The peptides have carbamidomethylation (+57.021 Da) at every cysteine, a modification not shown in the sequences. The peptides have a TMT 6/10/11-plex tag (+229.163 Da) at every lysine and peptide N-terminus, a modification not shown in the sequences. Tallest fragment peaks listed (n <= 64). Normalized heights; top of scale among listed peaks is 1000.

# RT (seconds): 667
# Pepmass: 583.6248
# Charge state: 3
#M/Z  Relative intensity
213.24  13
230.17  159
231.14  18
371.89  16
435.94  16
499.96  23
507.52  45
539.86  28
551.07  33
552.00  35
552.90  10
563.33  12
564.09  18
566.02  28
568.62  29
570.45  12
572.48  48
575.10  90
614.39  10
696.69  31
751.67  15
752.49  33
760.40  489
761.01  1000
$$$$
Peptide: QQQQQQQHQQPN 80%
Precursor neutral mass: 1747.853 Da
Assigned peaks: 230.17 = y2, 499.96 = b6²⁺, 568.62 = y9²⁺, 760.40 = b10²⁺

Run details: The sample derives from Homo sapiens. Protein cleavage by trypsin. For these measurements the instrument was Orbitrap Fusion Lumos and fragmentation was done by CID. Fragment tolerance: 0.5 m/z.